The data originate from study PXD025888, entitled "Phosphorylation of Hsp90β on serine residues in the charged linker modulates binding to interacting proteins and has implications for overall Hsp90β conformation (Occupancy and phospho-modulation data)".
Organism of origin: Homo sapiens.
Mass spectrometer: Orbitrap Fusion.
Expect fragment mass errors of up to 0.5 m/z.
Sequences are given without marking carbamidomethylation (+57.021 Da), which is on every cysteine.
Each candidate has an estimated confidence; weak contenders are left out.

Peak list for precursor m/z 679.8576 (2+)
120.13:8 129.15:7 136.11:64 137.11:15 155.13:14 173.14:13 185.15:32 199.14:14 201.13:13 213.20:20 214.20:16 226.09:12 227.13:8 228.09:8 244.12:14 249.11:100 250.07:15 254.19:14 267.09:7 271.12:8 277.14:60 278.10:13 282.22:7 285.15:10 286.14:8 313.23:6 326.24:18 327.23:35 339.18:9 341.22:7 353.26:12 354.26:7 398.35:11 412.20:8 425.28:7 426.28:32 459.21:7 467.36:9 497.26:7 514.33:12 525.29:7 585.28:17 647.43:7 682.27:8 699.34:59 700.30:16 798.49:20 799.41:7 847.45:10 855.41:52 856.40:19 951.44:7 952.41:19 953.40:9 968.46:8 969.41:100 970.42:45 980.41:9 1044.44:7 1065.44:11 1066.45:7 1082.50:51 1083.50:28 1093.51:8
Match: YLINGVNANNTR(+10.01)
Conf.: 99%
PTMs: a heavy SILAC label on R12
Elemental formula: C51[13C]6H93N15[15N]4O19
Precursor mass error: +2.1 ppm
Explained intensity: 56%
Bonds covered: 9 of 11
Fragment assignments: [(185.15, "y1"), (286.14, "y2"), (514.33, "y4"), (585.28, "y5"), (699.34, "y6"), (798.49, "y7"), (855.41, "y8"), (969.41, "y9"), (1082.50, "y10"), (277.14, "b2"), (497.26, "y4-NH3"), (682.27, "y6-NH3"), (341.22, "y6-H2O++"), (951.44, "y9-H2O"), (952.41, "y9-NH3"), (249.11, "a2"), (700.30, "y6 M+1"), (799.41, "y7 M+1"), (856.40, "y8 M+1"), (953.40, "y9-NH3 M+1"), (970.42, "y9 M+1"), (1083.50, "y10 M+1")]